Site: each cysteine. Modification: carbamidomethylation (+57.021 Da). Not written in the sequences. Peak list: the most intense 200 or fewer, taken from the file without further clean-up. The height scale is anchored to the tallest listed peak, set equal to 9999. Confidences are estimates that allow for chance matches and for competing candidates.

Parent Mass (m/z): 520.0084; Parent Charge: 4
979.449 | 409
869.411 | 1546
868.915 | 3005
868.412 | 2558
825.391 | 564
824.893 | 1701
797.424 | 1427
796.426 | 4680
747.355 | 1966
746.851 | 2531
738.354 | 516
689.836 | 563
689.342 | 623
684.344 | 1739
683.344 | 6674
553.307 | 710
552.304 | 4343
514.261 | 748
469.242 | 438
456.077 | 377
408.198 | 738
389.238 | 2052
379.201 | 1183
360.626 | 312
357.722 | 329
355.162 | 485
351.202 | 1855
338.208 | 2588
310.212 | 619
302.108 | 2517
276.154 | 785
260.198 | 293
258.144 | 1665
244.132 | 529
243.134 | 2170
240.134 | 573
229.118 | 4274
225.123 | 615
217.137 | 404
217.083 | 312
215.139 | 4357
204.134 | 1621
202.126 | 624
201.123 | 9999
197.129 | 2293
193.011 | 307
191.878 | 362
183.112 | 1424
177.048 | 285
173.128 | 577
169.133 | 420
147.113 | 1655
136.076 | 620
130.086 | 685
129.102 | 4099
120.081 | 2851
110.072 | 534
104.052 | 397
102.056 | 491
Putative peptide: IDISGVN[Deamidated]TEKFDDKYFGK (98%)
PTMs: deamidation on N7 | Calculated monoisotopic mass: 2076.0052 Da | Error: -0.3 ppm | Share of listed intensity explained: 50% | Backbone bonds with an ion: 10 of 17 | Source protein: Large ribosomal subunit protein eL6z (RPL6A, Q9FZ76) | Protein positions: 146-163 | Protein's organism: Arabidopsis thaliana | Stretches of unproven order: I1-D2, G5-V6, T8-D12, D13-K14
Peak labels:
  201.12 a2
  229.12 b2
  129.10 y1-H2O
  868.92 y15++ isotope
  120.08 imm(F)
  868.41 y15++
  746.85 y12++
  747.36 y12++ isotope
  351.20 y3
  824.89 y14++
  258.14 internal ISG
  147.11 y1
  204.13 y2
  869.41 y15++ 2nd isotope
  379.20 y6++
  514.26 y4
  130.09 y1-NH3
  202.13 a2 isotope
  689.34 y11++
  136.08 imm(Y)
  240.13 internal ISG-H2O
  825.39 y14++ isotope
  102.06 imm(E)

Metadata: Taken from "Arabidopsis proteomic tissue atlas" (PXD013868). The sample was taken from Arabidopsis thaliana. Enzymatic digestion was performed using trypsin. These are HCD spectra acquired on Q Exactive HF.